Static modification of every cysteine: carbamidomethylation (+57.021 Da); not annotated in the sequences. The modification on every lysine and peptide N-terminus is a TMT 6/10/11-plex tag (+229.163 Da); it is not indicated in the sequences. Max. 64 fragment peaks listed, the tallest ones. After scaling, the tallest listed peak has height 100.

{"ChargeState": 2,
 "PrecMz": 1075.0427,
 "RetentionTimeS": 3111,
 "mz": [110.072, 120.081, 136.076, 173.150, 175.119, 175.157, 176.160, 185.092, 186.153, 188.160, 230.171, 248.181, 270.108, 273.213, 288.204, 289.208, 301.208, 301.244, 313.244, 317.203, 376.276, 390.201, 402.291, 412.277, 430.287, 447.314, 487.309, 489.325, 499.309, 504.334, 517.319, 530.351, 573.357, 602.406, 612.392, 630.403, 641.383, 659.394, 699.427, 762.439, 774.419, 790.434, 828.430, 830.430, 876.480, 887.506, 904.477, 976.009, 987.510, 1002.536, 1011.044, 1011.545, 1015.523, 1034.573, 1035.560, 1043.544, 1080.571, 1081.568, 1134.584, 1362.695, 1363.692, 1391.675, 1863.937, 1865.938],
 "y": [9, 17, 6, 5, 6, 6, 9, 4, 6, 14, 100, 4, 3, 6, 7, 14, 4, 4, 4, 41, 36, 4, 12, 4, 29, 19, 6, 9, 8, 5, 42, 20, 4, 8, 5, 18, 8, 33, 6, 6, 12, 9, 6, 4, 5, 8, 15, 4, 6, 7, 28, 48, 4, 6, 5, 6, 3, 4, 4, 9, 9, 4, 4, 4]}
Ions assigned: 376.28 is y1 +K, 447.31 is y2 +A, 317.20 is b1 +S, 430.29 is b2 +L, 517.32 is b3 +S, 630.40 is b4 +L, 790.43 is b5 +C, 904.48 is b6 +N, 530.35 is y3-64, 659.39 is y4-64, 774.42 is y5-64, 887.51 is y6-64, 1034.57 is y7-64, 1080.57 is y7-18, 412.28 is b2-18, 499.31 is b3-18, 612.39 is b4-18, 987.51 is b7-64, 1134.58 is b8-64, 1362.70 is b10-64, 289.21 is a1, 402.29 is a2, 489.33 is a3, 602.41 is a4, 762.44 is a5, 876.48 is a6, 120.08 is immonium F, 230.17 is cleaved tag, 1081.57 is y7-18 isotope, 1363.69 is b10-64 isotope
Peptide matches:
#1 SLSLCNM[+15.9949]FLDEM[+15.9949]AK (confidence 99%)
Modifications: oxidation on M7 and oxidation on M12
Precursor mass error: +1.8 ppm
Backbone bonds with an ion: 8 of 13
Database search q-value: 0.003
Protein: Nck-associated protein 1 (Nckap1, P28660)
Position in protein: 595-608
Organism: Mus musculus
Order not shown by the fragments: M7-M12

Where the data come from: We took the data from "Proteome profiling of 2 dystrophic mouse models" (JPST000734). The sample analysed here came from Mus musculus. Sample details: strain: C57BL/6 background; material: tibialis anterior muscle; health: mixed: healthy and Duchenne muscular dystrophy models; time: 16 weeks of age; multiplexed genotypes: wild type, mdx, mdx52 (3 mice each); fraction: IEF fraction 46. Digest: trypsin. Instrument = Q Exactive; fragmentation = HCD.